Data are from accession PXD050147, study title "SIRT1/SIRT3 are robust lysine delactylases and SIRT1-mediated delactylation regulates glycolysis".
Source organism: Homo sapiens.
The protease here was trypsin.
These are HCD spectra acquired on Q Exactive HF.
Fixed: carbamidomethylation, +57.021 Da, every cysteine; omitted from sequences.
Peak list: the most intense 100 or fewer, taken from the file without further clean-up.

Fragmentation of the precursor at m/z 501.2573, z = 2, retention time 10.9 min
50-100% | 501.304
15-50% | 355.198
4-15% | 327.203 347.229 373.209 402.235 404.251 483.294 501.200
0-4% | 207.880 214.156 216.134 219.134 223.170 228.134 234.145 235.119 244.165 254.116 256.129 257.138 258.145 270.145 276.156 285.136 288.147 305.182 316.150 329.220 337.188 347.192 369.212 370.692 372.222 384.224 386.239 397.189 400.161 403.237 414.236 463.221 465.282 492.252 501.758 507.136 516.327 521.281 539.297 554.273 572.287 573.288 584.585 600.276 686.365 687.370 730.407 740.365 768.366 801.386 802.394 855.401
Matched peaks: 234.145 = y2 +SK | 305.182 = y3 +A | 402.235 = y4 +P | 539.297 = y5 +H | 270.145 = y5 2+ | 686.365 = y6 +F | 801.386 = y7 +D | 316.150 = b2 +K(lac)D | 463.221 = b3 +F | 600.276 = b4 +H | 768.366 = b6 +PA | 855.401 = b7 +S | 216.134 = y2-H2O | 384.224 = y4-H2O | 521.281 = y5-H2O | 572.287 = a4 | 492.252 = p-H2O 2+ | 256.129 = int(PAS) | 400.161 = int(DFH) | 403.237 = y4 M+1 | 573.288 = a4 M+1 | 687.370 = y6 M+1 | 802.394 = y7 M+1
Proposed peptide: K(lac)DFHPASK, 90%
Monoisotopic mass: 1000.4978 Da | Precursor mass error: +2.2 ppm | Matched intensity: 12% | Bond coverage: 7 of 7 | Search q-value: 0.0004 | From protein: Corepressor interacting with RBPJ 1 (CIR1, Q86X95) | Species: Homo sapiens | Measured neutral mass: 1000.500 Da